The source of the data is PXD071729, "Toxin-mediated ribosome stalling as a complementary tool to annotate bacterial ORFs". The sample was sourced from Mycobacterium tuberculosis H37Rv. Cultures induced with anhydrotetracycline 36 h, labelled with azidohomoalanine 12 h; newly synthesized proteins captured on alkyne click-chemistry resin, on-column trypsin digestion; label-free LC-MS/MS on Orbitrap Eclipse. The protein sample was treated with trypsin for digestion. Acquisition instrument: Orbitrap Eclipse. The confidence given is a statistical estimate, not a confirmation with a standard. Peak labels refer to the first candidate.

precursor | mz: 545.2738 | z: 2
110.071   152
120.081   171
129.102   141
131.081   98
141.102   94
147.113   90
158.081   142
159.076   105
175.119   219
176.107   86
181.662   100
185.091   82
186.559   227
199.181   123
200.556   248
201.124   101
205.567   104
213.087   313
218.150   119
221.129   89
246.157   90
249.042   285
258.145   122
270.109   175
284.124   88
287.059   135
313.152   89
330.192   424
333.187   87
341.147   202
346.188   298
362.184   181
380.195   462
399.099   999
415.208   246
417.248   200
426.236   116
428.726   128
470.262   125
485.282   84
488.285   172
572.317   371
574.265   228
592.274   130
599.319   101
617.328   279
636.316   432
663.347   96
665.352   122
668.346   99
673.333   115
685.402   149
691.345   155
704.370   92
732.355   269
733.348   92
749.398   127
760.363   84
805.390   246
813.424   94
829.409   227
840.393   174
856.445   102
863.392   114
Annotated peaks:
y1+	175.119
y6+	636.316
y7+	749.398
b3+	270.109
b4+	341.147
y5-CH4SO+	485.282
y6-CH4SO+	572.317
y7-CH4SO+	685.402
a4+	313.152
What it could be:
1) GPDAISGGLM(ox)R, fairly high
Modified residues: oxidation on M10
Theoretical neutral mass: 1088.5284 Da
Error: +4.2 ppm
Share of listed intensity explained: 16%
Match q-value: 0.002
Protein: Conserved protein (Rv1191, O05293)
Residues: 138-148
Organism: Mycobacterium tuberculosis
Observed mass: 1088.533 Da
Residues the ladder does not order: G1-D3, S6-M10
Likely also present: ELHPDVNPDEAAQAK [z=3] - y1+ 147.113, y2+ 218.150, b3+ 380.195, y4+ 417.248, y5+ 488.285, b5+ 592.274, y6+ 617.328, b6+ 691.345, y7+ 732.355, b7+ 805.390, y8+ 829.409